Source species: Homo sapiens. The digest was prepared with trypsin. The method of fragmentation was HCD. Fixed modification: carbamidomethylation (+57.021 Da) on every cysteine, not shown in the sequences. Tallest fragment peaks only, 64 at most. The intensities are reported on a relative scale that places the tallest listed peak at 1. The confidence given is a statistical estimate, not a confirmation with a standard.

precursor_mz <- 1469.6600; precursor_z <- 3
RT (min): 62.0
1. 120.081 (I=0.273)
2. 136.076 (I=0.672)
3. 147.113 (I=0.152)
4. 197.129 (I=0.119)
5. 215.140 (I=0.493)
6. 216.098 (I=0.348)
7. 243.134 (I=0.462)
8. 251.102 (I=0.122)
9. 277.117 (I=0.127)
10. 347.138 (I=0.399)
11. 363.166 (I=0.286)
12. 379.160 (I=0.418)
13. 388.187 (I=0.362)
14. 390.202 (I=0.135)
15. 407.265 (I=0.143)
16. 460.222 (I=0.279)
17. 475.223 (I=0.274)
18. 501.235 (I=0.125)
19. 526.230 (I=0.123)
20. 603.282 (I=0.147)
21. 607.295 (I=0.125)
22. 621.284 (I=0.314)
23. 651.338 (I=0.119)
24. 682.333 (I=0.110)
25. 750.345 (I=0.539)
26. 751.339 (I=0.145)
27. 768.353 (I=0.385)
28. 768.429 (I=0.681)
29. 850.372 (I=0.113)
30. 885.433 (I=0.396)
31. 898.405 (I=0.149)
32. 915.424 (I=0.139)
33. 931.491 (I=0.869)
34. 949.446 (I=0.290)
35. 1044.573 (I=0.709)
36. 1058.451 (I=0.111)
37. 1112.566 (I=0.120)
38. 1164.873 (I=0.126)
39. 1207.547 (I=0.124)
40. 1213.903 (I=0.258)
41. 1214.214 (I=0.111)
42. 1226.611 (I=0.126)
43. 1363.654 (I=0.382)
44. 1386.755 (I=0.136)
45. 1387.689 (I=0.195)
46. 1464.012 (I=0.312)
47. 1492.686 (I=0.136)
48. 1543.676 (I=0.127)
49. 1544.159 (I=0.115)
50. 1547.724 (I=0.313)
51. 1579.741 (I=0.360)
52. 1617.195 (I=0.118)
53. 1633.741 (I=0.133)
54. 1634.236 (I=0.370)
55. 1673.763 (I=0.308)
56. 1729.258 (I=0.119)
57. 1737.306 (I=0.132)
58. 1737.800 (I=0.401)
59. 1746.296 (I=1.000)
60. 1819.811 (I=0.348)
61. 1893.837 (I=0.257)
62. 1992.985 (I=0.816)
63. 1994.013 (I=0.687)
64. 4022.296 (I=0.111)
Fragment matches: [(147.113, "y(1)"), (407.265, "y(3)"), (651.338, "y(5)"), (885.433, "y(7)"), (1112.566, "y(10)"), (1226.611, "y(11)"), (1363.654, "y(12)"), (682.333, "y(12)++"), (1579.741, "y(14)"), (1547.724, "y(27)++"), (1633.741, "y(29)++"), (1746.296, "y(31)++"), (1819.811, "y(32)++"), (243.134, "b(2)"), (621.284, "b(5)"), (768.353, "b(6)"), (915.424, "b(7)"), (1737.306, "y(31)-H2O++"), (1737.800, "y(31)-NH3++"), (388.187, "b(3)-H2O"), (475.223, "b(4)-H2O"), (603.282, "b(5)-H2O"), (750.345, "b(6)-H2O"), (751.339, "b(6)-NH3"), (898.405, "b(7)-NH3"), (215.140, "a(2)"), (216.098, "SQ internal"), (251.102, "YS internal"), (277.117, "FE internal"), (363.166, "SQF internal"), (379.160, "YSQ internal"), (526.230, "YSQF internal"), (120.081, "Imm-F"), (136.076, "Imm-Y"), (1634.236, "y(29)++ 13C")]
ID: EIYSQFFPQGDSTTYAHFLFNAFDTDHNGAVSFEDFIK picked at isotope +1
Chance of being right: 0.90
Theoretical neutral mass: 4404.9916 Da | Bond coverage: 14 of 37